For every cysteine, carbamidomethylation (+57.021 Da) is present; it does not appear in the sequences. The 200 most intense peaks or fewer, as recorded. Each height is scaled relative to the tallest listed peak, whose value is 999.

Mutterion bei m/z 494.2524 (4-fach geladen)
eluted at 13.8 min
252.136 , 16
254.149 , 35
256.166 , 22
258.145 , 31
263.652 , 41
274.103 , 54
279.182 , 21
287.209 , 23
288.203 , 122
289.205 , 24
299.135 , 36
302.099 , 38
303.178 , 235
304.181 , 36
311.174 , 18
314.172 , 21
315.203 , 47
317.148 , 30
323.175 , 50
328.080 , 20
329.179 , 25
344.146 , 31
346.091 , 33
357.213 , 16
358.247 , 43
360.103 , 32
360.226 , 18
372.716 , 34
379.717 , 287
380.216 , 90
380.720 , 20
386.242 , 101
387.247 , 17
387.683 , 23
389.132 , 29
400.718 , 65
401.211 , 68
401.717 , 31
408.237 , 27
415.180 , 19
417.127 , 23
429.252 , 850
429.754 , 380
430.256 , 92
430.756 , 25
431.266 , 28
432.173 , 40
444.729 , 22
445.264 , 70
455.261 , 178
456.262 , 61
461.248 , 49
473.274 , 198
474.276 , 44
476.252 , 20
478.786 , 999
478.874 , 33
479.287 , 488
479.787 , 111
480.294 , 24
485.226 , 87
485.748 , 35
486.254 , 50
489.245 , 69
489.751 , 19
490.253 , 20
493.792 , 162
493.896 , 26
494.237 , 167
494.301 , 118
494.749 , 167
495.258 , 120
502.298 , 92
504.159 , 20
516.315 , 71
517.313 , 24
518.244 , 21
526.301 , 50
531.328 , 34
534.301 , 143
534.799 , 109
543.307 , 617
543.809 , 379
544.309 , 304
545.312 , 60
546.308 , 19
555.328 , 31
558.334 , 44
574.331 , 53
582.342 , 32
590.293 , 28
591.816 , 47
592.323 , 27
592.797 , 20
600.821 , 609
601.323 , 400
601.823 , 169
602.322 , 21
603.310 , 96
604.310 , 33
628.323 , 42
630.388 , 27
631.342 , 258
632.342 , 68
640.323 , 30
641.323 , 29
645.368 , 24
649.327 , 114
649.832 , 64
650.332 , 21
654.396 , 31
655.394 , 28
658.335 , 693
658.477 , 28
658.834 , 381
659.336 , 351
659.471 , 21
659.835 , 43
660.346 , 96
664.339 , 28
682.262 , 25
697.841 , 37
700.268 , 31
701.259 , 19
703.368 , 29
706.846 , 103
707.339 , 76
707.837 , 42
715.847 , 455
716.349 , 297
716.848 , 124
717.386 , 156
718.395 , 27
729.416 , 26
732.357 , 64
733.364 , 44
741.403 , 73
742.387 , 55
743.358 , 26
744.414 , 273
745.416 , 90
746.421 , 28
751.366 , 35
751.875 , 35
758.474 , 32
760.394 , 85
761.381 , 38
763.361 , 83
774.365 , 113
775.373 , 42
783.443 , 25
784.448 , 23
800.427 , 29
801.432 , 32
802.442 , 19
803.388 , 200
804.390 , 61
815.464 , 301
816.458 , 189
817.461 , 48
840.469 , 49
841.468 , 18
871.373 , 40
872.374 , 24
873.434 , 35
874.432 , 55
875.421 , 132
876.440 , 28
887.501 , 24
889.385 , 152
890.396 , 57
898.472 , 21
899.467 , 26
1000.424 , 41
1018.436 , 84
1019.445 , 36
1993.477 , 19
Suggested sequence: KVSASADDDEVVLRGEQR (very high)
Modified residues: none
Molecular formula: C80H136N26O32
Theoretical neutral mass: 1972.9814 Da
Precursor error: -0.5 ppm
Share of listed intensity explained: 66%
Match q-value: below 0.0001
Protein: Polyketide synthase type I (MXAN_4300, Q1D4E8)
Protein positions: 1010-1027
Species: Myxococcus xanthus
Observed mass: 1972.980 Da
Residues whose order the peaks leave open: K1-S3, G15-E16, Q17-R18
Annotated peaks:
y2+: 303.178
y4+: 489.245
y5++: 323.175
y6++: 379.717
y7++: 429.252
y8++: 478.786
y9++: 543.307
y10++: 600.821
y11++: 658.335
y12++: 715.847
y13++: 751.366
b3+: 315.203
b4+: 386.242
b5+: 473.274
b8+: 774.365
b8++: 387.683
b9+: 889.385
b10+: 1018.436
y5-NH3+: 628.323
y5-H2O++: 314.172
y6-NH3+: 741.403
y7-NH3+: 840.469
y9-H2O++: 534.301
y10-H2O++: 591.816
y11-H2O++: 649.327
y12-H2O++: 706.846
b5-H2O+: 455.261
b6-H2O+: 526.301
b6-H2O++: 263.652
b9-H2O+: 871.373
b10-H2O+: 1000.424
a3+: 287.209
a4+: 358.247
internal VSA: 258.145
internal SAD: 274.103
internal ADD: 302.099
internal SASA: 317.148
internal DEV: 344.146
internal DDD: 346.091
internal DDE: 360.103
internal SADD: 389.132
internal ADDD: 417.127
y2+ isotope: 304.181
y6++ isotope: 380.216
y6++ 2nd isotope: 380.720
b4+ isotope: 387.247
y7++ isotope: 429.754
y7++ 2nd isotope: 430.256
y7++ 3rd isotope: 430.756
b5-H2O+ isotope: 456.262
b5+ isotope: 474.276
y8++ isotope: 479.287
y8++ 2nd isotope: 479.787
y4+ isotope: 490.253
y9-H2O++ isotope: 534.799
y9++ isotope: 543.809
y9++ 2nd isotope: 544.309
y10-H2O++ isotope: 592.323
y10++ isotope: 601.323
y10++ 2nd isotope: 601.823
y10++ 3rd isotope: 602.322
y11-H2O++ isotope: 649.832
y11-H2O++ 2nd isotope: 650.332
y11++ isotope: 658.834
y11++ 2nd isotope: 659.336
y11++ 3rd isotope: 659.835
y12++ isotope: 716.349
y12++ 2nd isotope: 716.848
y13++ isotope: 751.875
b8+ isotope: 775.373
y7-NH3+ isotope: 841.468
b9-H2O+ isotope: 872.374
b9+ isotope: 890.396
b10+ isotope: 1019.445

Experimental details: Species of origin: Myxococcus xanthus DK 1622. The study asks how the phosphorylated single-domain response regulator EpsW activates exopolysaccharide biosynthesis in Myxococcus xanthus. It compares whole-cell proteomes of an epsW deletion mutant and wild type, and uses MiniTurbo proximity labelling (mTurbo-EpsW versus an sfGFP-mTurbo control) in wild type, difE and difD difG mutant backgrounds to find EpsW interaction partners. Sample details: strain: DK1622 background; material: cells. The protein sample was treated with trypsin for digestion. How were the spectra acquired? On Orbitrap Exploris 480, using HCD.